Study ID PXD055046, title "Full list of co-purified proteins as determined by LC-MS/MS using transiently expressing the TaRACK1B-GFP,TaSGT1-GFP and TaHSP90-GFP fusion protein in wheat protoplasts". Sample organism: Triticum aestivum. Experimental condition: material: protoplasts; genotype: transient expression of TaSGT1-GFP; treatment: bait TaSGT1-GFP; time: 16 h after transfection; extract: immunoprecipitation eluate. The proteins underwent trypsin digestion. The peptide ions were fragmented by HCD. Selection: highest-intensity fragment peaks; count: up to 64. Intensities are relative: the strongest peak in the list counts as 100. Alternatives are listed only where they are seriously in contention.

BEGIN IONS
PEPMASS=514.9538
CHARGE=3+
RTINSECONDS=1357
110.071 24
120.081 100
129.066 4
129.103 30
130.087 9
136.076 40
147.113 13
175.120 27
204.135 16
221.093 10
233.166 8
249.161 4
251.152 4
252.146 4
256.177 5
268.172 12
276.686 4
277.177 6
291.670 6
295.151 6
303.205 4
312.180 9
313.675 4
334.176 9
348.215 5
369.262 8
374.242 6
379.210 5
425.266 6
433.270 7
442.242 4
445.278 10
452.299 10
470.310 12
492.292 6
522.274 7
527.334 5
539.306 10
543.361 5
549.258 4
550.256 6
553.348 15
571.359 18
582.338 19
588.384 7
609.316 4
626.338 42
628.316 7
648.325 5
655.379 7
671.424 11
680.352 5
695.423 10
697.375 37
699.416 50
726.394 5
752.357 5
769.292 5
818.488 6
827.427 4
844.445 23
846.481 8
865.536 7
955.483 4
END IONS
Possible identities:
* RVITTQFASNIHR	confident, 99%
Modified residues: none
Theoretical neutral mass: 1541.8427 Da
Matched intensity: 60%
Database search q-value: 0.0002
Precursor neutral mass: 1541.840 Da
Order taken from the database: R1-V2
Assigned peaks: 175.12 [y1], 312.18 [y2], 425.27 [y3], 539.31 [y4], 626.34 [y5], 313.68 [y5(2+)], 697.38 [y6], 844.45 [y7], 256.18 [b2], 369.26 [b3], 470.31 [b4], 571.36 [b5], 699.42 [b6], 846.48 [b7], 295.15 [y2-17], 522.27 [y4-17], 609.32 [y5-17], 680.35 [y6-17], 955.48 [y8-17], 120.08 [b2-17(2+)], 452.30 [b4-18], 553.35 [b5-18], 277.18 [b5-18(2+)], 543.36 [a5], 671.42 [a6], 818.49 [a7], 251.15 [int(IH)], 110.07 [imm(H)]